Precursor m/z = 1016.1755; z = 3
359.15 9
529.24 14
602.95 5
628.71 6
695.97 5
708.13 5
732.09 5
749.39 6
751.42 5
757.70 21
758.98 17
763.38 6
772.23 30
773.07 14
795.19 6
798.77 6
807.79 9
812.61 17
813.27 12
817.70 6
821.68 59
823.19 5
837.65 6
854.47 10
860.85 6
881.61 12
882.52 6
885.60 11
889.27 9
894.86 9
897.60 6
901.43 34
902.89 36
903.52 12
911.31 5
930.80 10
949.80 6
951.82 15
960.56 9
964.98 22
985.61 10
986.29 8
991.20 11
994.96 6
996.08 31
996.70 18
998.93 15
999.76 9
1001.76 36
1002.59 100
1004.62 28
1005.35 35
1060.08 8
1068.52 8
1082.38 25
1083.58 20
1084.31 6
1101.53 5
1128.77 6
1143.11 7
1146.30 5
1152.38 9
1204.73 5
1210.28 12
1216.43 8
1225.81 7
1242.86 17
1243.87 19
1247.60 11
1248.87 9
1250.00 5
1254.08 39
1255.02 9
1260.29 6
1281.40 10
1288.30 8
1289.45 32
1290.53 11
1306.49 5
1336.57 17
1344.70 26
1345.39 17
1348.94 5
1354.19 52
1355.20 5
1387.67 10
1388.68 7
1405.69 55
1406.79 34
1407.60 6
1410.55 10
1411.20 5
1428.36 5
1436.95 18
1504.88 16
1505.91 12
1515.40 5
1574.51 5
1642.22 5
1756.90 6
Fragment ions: 359.15 y_3, 529.24 y_5, 885.60 y_8, 1128.77 y_10, 1242.86 y_11, 1504.88 y_13, 1254.08 y_22^2, 1289.45 y_23^2, 1410.55 y_25^2, 1247.60 b_11, 772.23 b_14^2, 1146.30 b_20^2, 1210.28 b_21^2, 1288.30 b_23^2, 812.61 b_15-H2O^2 or y_14-H2O^2, 821.68 y_14^2 or b_15^2, 902.89 b_16^2 or y_24^3, 1344.70 b_24^2 or y_24-H2O^2, 1387.67 y_12-H2O or b_13-H2O, 1405.69 y_12 or b_13, 1436.95 b_26^2 or y_26-H2O^2, 1505.91 y_13 iso1
Interpretation: (+43.01)-LAIEAGFHHIDSAHVYNNEEQVGLAIR
Assignment confidence: 65%

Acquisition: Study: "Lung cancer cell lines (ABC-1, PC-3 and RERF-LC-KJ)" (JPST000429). The biological source of the sample is Homo sapiens. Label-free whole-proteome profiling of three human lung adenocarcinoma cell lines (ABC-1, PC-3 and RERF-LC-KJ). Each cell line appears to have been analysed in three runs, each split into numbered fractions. Recorded for this sample: strain: PC-3; material: cells; health: lung adenocarcinoma. Digestion enzyme: trypsin. Instrument: LTQ Orbitrap; fragmentation: CID. Fragment tolerance: 0.5 m/z.